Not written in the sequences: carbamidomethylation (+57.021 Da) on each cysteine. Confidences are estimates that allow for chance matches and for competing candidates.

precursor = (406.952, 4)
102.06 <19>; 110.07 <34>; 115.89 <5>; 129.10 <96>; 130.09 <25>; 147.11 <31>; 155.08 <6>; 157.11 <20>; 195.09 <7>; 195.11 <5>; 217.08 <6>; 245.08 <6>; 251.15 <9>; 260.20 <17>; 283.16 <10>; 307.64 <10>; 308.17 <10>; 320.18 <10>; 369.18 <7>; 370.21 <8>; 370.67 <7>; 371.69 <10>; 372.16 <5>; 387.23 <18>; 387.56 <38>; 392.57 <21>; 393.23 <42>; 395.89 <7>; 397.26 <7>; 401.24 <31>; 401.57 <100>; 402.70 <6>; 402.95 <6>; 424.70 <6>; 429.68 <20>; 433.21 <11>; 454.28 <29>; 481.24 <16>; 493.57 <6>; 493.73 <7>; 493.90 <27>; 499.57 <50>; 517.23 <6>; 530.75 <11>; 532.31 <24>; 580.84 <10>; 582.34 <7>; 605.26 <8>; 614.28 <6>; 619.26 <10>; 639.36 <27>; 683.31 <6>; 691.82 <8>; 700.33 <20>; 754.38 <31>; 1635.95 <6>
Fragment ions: 102.06 [imm E] | 110.07 [imm H] | 129.10 [y1-H2O] | 130.09 [y1-NH3] | 147.11 [y1] | 260.20 [y2] | 283.16 [y5-NH3++] | 308.17 [GHL internal] | 320.18 [y6++] | 369.18 [y7-NH3++] | 370.21 [b4] | 371.69 [b7++] | 397.26 [y3] | 402.70 [precursor-NH3++++] | 402.95 [precursor-NH3++++ 13C] | 433.21 [y8-H2O++] | 454.28 [y4] | 493.57 [b14+++] | 493.73 [b9++] | 499.57 [y14+++] | 582.34 [y5] | 614.28 [PGSKED internal] | 639.36 [y6] | 683.31 [b13++] | 691.82 [y13-NH3++] | 700.33 [y13++] | 754.38 [y7]
Leading candidate: KPGSKEDEN(deam)GQGHLK - 0.99
Modified residues: deamidation on N9 | Intensity explained: 51% | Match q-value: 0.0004 | Species: Mus musculus | Precursor neutral mass: 1623.779 Da

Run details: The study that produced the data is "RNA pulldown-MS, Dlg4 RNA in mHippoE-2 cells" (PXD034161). The sample is from Mus musculus. Sample conditions: strain: mHippoE-2; material: hippocampal cell line lysate; extract: RNA pulldown, streptavidin-agarose, biotin elution. enzyme=trypsin. The mass spectrometer used for acquisition was Q Exactive HF.